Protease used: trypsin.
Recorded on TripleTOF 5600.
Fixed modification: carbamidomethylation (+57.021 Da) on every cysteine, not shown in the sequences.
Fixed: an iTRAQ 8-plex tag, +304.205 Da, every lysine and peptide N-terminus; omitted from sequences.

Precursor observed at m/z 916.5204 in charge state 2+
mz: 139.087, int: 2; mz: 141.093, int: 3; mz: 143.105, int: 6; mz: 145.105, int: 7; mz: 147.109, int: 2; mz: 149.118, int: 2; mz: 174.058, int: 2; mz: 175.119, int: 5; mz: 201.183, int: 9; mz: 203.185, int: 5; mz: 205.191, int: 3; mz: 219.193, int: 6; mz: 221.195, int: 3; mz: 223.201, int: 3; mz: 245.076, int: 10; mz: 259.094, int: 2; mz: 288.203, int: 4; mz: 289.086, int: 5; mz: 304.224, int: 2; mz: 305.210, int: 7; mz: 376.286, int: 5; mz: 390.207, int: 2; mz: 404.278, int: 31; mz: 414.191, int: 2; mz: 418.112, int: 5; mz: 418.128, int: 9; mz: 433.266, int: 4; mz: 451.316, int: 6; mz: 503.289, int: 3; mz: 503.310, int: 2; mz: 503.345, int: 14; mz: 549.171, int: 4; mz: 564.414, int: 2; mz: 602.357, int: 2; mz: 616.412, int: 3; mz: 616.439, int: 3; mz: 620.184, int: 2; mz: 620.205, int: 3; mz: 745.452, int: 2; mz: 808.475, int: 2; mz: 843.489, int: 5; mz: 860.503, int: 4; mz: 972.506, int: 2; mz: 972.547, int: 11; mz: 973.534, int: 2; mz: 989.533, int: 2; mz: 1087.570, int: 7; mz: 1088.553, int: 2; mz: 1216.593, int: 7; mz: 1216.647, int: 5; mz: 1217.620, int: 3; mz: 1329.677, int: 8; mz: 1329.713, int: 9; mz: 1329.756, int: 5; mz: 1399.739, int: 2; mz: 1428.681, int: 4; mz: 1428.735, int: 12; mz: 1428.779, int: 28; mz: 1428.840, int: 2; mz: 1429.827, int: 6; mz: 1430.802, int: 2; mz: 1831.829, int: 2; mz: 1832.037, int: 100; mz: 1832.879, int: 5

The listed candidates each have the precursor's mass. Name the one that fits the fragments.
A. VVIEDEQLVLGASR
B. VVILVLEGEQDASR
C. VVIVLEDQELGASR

(A)
b and y ions with a match: 16 for A, 7 for B and 10 for C.

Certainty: 0.99
Explained peaks: 175.119: y1; 390.207: y4; 503.289: y5; 602.357: y6; 843.489: y8; 972.547: y9; 1087.570: y10; 1216.593: y11; 1329.713: y12; 1428.779: y13; 404.278: b1; 503.345: b2; 616.439: b3; 860.503: b5; 989.533: b6; 1329.756: b9; 376.286: a1; 1832.037: prec; 305.210: intact tag